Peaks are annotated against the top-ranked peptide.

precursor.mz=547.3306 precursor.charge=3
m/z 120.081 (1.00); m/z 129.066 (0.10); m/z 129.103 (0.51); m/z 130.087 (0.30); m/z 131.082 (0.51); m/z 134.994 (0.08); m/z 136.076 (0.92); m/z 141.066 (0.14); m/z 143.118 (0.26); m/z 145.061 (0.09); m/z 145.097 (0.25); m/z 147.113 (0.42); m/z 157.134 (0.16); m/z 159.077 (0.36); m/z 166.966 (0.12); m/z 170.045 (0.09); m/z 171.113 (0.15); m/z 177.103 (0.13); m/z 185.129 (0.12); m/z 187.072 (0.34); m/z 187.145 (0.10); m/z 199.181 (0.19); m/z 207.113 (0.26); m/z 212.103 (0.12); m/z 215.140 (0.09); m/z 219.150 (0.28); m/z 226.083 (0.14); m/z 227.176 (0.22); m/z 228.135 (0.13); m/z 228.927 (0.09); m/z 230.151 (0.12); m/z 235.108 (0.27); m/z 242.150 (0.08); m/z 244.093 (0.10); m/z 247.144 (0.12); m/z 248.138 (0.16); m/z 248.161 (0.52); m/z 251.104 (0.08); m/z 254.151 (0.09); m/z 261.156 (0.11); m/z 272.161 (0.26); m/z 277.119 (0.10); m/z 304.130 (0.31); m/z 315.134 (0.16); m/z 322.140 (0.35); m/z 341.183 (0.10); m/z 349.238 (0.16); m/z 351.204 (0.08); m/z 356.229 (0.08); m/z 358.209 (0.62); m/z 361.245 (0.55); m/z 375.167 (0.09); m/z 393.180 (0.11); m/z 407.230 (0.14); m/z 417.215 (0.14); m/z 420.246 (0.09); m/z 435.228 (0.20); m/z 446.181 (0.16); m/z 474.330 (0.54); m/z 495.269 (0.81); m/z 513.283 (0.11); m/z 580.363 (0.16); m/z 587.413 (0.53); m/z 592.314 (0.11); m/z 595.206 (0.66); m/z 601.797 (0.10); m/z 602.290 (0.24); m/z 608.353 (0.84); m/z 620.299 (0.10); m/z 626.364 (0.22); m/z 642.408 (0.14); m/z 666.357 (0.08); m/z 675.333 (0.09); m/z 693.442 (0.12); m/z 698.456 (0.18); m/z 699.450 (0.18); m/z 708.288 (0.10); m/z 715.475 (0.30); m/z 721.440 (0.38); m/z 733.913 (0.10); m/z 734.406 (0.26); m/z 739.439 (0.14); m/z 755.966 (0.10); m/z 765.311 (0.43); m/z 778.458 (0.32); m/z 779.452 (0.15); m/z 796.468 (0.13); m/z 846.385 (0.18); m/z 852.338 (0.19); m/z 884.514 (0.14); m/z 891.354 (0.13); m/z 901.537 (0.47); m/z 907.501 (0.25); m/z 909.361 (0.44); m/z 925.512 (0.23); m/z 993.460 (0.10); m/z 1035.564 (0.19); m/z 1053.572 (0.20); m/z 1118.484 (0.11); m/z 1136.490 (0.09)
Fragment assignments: [(147.113, "y1 +K"), (248.161, "y2 +T"), (361.245, "y3 +L"), (474.330, "y4 +I"), (587.413, "y5 +I"), (715.475, "y6 +Q"), (901.537, "y8 +GE"), (642.408, "y11++ +RLL"), (755.966, "y13++ +NI"), (244.093, "b2 +EN"), (513.283, "b4 +IR"), (626.364, "b5 +L"), (796.468, "b7 +LG"), (925.512, "b8 +E"), (1053.572, "b9 +Q"), (129.103, "y1-H2O"), (130.087, "y1-NH3"), (230.151, "y2-H2O"), (349.238, "y6-H2O++"), (884.514, "y8-NH3"), (226.083, "b2-H2O"), (495.269, "b4-H2O"), (248.138, "b4-H2O++"), (608.353, "b5-H2O"), (721.440, "b6-H2O"), (778.458, "b7-H2O"), (907.501, "b8-H2O"), (1035.564, "b9-H2O")]
Shortlist:
1. ENIRLLGEQIILTK (prob. 99%)
Mods: none | Calculated mass: 1638.9669 Da | Precursor error: +1.9 ppm | Explained intensity: 38% | Bonds covered: 13 of 13 | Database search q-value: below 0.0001 | Protein: Protein PET117 homolog, mitochondrial (Pet117, P0DJF2) | Location: 50-63 | Order not shown by the fragments: none

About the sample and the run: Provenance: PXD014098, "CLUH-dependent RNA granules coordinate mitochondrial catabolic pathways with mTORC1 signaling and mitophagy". Taxon: Mus musculus. Sample conditions: material: primary hepatocytes; genotype: liver-specific Cluh knockout. Digest: trypsin. Instrument used: Q Exactive. Fragmentation used: HCD.